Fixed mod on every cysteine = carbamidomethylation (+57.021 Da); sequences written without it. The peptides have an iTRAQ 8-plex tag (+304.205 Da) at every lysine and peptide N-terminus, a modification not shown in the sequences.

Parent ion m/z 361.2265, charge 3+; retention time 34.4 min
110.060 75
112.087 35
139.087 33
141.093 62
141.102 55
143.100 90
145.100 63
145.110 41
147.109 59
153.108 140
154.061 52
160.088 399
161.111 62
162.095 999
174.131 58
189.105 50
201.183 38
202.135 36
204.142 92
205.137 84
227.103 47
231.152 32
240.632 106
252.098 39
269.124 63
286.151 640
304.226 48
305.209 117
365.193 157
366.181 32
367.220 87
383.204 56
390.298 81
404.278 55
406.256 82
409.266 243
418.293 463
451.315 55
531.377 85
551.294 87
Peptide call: IIAPPE[Dehydrated]R (85%)
PTMs: dehydration on E6; Formula: C43[13C]7H84N13[15N]O12; Precursor error: -2.0 ppm; Matched intensity: 35%; Bond coverage: 5 of 6; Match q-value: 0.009; Order not fixed by the main ion series: E6-R7
Fragment matches: 112.087 is imm(R-NH3), 240.632 is y4^2+, 269.124 is y2-NH3, 286.151 is y2, 365.193 is y3-H2O, 366.181 is y3-NH3, 383.204 is y3, 390.298 is a1, 418.293 is b1, 531.377 is b2, 551.294 is y5

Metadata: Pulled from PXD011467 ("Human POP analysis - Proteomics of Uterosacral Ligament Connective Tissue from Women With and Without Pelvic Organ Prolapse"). The specimen is from Homo sapiens. Sample details: material: uterosacral ligament connective tissue. The protein sample was treated with trypsin for digestion. Which instrument? Q Exactive.